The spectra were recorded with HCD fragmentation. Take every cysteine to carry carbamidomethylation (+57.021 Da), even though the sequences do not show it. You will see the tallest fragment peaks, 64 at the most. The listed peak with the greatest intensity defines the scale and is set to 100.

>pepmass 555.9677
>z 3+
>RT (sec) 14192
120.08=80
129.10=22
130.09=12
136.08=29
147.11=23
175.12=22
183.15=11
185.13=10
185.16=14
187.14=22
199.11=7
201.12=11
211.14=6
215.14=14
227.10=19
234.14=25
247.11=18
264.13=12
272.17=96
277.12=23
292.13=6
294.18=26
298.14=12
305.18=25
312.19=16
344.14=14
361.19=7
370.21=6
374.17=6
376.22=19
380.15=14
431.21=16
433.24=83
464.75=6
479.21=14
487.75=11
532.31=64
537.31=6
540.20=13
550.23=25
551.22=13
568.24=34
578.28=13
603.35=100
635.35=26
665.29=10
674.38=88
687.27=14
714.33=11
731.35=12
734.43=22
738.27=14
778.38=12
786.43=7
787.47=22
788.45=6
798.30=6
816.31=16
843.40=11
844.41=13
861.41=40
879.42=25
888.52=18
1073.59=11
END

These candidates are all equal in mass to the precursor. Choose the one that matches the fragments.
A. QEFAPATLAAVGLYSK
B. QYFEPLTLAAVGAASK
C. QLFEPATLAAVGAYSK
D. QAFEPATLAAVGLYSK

The answer is B, QYFEPLTLAAVGAASK. b and y ions matched: 3 for A, 15 for B, 3 for C and 3 for D.

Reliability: high
Peak annotations: 120.08: imm(F), 129.10: y1-H2O, 130.09: y1-NH3, 136.08: imm(Y), 147.11: y1, 183.15: int(PL-CO), 185.13: int(LA), 187.14: int(LT-CO), 199.11: int(EP-CO), 211.14: int(PL), 215.14: int(LT), 227.10: int(EP), 234.14: y2, 264.13: a2, 277.12: int(FE), 292.13: b2, 294.18: int(PLT-H2O), 305.18: y3, 312.19: int(PLT), 374.17: int(FEP), 376.22: y4, 433.24: y5, 532.31: y6, 550.23: b4-H2O, 568.24: b4, 603.35: y7, 665.29: b5, 674.38: y8, 778.38: b6, 787.47: y9, 861.41: b7-H2O, 879.42: b7, 888.52: y10